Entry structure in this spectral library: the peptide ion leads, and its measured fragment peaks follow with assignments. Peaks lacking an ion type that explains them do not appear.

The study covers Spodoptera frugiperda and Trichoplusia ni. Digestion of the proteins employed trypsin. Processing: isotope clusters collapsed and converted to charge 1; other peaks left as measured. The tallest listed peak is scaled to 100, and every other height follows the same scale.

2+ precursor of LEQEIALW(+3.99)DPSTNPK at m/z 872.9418
- [129.102, 7%] y1-18
- [147.113, 7%] y1
- [157.134, 4%] internal IA-28
- [185.093, 3%] internal PS
- [185.129, 7%] internal IA
- [212.102, 4%] internal NP
- [213.087, 4%] internal DP
- [215.139, 18%] a2
- [226.155, 5%] y2-18
- [230.114, 8%] internal EQ-28
- [240.098, 19%] internal EQ-18
- [243.134, 24%] b2
- [244.165, 22%] y2
- [258.109, 42%] internal EQ
- [296.160, 3%] internal EIA-18
- [306.109, 4%] internal W(+3.99)D
- [314.171, 5%] internal EIA
- [341.181, 7%] y3-17
- [353.182, 6%] b3-18
- [354.165, 16%] b3-17
- [358.208, 13%] y3
- [369.140, 8%] internal EQE-18
- [371.192, 37%] b3
- [387.151, 8%] internal EQE
- [400.183, 13%] internal PSTN
- [419.192, 5%] internal LW(+3.99)D
- [442.229, 6%] y4-17
- [459.255, 6%] y4
- [472.243, 5%] a4
- [482.220, 9%] b4-18
- [500.236, 24%] b4
- [546.290, 3%] y5
- [585.326, 3%] a5
- [613.319, 4%] b5
- [625.333, 4%] y6-18
- [626.318, 5%] y6-17
- [643.341, 100%] y6
- [684.358, 4%] b6
- [758.368, 16%] y7
- [930.432, 5%] y8-18
- [948.444, 18%] y8
- [1061.526, 26%] y9
- [1132.564, 40%] y10
- [1245.647, 13%] y11
- [1374.697, 3%] y12
- [1484.737, 3%] y13-18
Posterior probability: 90%